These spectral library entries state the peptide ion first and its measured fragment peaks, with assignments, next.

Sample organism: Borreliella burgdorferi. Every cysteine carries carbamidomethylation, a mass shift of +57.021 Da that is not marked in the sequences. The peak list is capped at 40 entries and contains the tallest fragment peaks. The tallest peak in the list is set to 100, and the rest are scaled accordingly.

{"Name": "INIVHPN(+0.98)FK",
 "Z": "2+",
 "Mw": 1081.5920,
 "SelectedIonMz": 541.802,
 "peaks": [[84.081, 9, "immonium K-NH3"], [86.097, 81, "immonium L/I"], [110.072, 6, "immonium H"], [129.102, 11, "y1-H2O"], [130.086, 5, "y1-NH3"], [136.076, 10], [147.113, 9, "y1"], [167.093, 3], [195.088, 3], [199.181, 61], [227.176, 17], [228.135, 4, "b2"], [239.114, 7], [275.172, 6], [341.219, 3, "b3"], [371.696, 3, "y6 2+"], [412.232, 7], [419.714, 2], [420.206, 2], [428.718, 7], [476.747, 3, "y8-NH3 2+"], [485.260, 10, "y8 2+"], [491.718, 9], [582.265, 4], [611.243, 2], [639.284, 4], [655.352, 5], [710.325, 7], [716.327, 2], [742.385, 22, "y6"], [774.308, 4], [821.394, 3], [838.417, 9], [839.405, 15], [845.369, 8], [856.429, 100], [867.395, 4], [952.487, 4, "y8-NH3"], [969.512, 19, "y8"], [980.484, 3]]}
Estimated confidence: 98%

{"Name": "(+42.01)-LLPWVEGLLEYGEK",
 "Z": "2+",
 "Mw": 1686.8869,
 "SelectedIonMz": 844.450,
 "peaks": [[120.081, 16], [129.102, 25, "y1-H2O"], [136.076, 10, "immonium Y"], [147.113, 6, "y1"], [157.134, 9], [175.119, 11], [183.113, 8], [185.129, 7], [193.097, 7], [199.181, 12], [200.140, 66], [212.103, 29], [228.135, 56], [234.124, 7], [243.134, 6], [282.182, 12], [299.172, 14], [311.172, 15], [323.209, 8], [333.178, 8, "y3"], [341.219, 39], [440.215, 8], [496.242, 16, "y4"], [582.326, 8], [610.321, 8], [625.285, 11, "y5"], [674.346, 12], [738.369, 20, "y6"], [851.451, 7, "y7"], [852.451, 10], [908.474, 34, "y8"], [1015.513, 7], [1019.509, 6, "y9-H2O"], [1037.517, 30, "y9"], [1136.585, 19, "y10"], [1250.628, 18], [1302.666, 6], [1347.680, 100], [1371.638, 6], [1460.763, 7]]}
Estimated confidence: 99%